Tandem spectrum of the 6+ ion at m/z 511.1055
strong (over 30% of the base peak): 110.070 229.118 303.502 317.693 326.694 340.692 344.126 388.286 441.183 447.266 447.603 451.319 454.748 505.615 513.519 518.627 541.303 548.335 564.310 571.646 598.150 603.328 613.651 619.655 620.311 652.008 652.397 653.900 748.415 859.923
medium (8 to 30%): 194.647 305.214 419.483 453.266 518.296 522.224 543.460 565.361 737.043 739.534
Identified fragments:
mz,ion
451.319,y1 +K(tmtpro)
565.361,y2 +N
652.397,y3 +S
603.328,y8^2
340.692,b3^2 +(tmtpro)-HTH
454.748,b5^2 +ID
303.502,b5^3
447.603,b6^3 +K(tmtpro)
518.296,b8^3 +PD
619.655,b11^3 +C(cam)SG
652.008,b12^3 +P
548.335,y2-17
317.693,y3-18^2
229.118,internal ID
344.126,internal PMD
441.183,internal PPMD
110.070,imm H
305.214,whole tag
518.627,b8^3 isotope
Putative IDs:
  (tmtpro)-HTHIDK(tmtpro)PDC(cam)SGPPMDISNK(tmtpro): 99%
Mods: a TMTpro tag on the N-terminus, a TMTpro tag on K6, carbamidomethylation on C9 and a TMTpro tag on K19; Chemical formula: C113[13C]21H216N30[15N]6O40S2; Calculated monoisotopic mass: 3060.5943 Da; Precursor error: -1.6 ppm; Share of listed intensity explained: 53%; Stretches of unproven order: H1-H3, I4-D5, P7-D8, C9-G11, P13-I16

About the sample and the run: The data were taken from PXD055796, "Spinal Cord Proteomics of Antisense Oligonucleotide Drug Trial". Source organism: Homo sapiens. Sample details: run type: fraction series; material: spinal cord tissue; extract: high-pH reversed-phase peptide fraction; fraction: 86. Proteolysis: trypsin. The spectra come from Orbitrap Astral, and fragmentation was by HCD.